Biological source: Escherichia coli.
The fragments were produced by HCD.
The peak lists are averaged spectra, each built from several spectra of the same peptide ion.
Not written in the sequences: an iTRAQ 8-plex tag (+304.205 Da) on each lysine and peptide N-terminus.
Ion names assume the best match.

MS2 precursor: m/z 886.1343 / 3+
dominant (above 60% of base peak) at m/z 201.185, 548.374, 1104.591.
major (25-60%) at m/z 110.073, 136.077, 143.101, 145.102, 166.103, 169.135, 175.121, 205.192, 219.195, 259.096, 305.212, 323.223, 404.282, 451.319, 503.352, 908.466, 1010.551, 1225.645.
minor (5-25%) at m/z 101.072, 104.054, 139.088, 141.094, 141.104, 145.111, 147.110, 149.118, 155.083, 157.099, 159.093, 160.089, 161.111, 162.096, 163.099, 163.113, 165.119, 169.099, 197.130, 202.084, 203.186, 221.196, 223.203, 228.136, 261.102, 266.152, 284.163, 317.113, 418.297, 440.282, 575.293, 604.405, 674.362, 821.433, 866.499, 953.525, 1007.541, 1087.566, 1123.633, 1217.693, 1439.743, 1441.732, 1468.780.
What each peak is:
175.12  y1
266.15  internal PVS-H2O
284.16  internal PVS
305.21  whole tag
317.11  internal NSD
404.28  b1
503.35  b2
575.29  y5
604.41  b3
674.36  y6
821.43  y7
866.50  b5
908.47  y8
953.53  b6
1007.54  y9
1010.55  b7
1087.57  y10-NH3
1104.59  y10
1123.63  b8
1439.74  b11
Top candidate: VVTFDSGINSDIPVSFVATNNR
Est. probability: 99%
Cleavages seen: 15 of 21
Order not fixed by the main ion series: F4-D5, N9-D11, A18-N21